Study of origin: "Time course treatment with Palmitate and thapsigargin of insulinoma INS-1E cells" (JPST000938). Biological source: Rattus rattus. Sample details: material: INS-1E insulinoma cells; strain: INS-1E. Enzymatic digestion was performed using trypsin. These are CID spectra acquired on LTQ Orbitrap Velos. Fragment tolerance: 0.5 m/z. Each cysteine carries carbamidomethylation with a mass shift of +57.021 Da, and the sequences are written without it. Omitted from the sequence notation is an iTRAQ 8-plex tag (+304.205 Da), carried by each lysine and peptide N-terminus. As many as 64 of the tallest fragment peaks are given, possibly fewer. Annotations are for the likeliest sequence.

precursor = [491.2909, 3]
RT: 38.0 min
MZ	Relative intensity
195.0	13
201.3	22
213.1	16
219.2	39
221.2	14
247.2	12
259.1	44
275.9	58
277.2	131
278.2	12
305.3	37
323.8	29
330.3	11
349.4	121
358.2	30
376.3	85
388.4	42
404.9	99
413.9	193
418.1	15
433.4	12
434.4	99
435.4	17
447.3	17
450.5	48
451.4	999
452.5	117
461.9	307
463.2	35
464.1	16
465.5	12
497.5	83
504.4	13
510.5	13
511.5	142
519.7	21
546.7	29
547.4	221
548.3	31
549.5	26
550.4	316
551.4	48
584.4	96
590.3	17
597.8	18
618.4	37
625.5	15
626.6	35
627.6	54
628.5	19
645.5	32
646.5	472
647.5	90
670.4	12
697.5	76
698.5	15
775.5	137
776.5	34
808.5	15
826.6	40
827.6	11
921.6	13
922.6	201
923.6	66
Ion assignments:
| m/z | ion |
|---|---|
| 451.4 | y1+ |
| 550.4 | y2+ |
| 275.9 | y2++ |
| 697.5 | y3+ |
| 349.4 | y3++ |
| 826.6 | y4+ |
| 413.9 | y4++ |
| 463.2 | y5++ |
| 434.4 | b1+ |
| 547.4 | b2+ |
| 646.5 | b3+ |
| 775.5 | b4+ |
| 388.4 | b4++ |
| 922.6 | b5+ |
| 461.9 | b5++ |
| 511.5 | b6++ |
| 404.9 | y4-H2O++ |
| 435.4 | b1+ isotope |
| 452.5 | y1+ isotope |
| 548.3 | b2+ isotope |
| 551.4 | y2+ isotope |
| 647.5 | b3+ isotope |
| 698.5 | y3+ isotope |
| 776.5 | b4+ isotope |
| 827.6 | y4+ isotope |
| 923.6 | b5+ isotope |
First choice: ELVEM[Oxidation]VK (99%)
Chemical formula: C51[13C]14H114N14[15N]2O19S | Mass error: -4.7 ppm | Bond coverage: 6 of 6 | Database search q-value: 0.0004 | Measured neutral mass: 1470.851 Da | Residues whose order the peaks leave open: none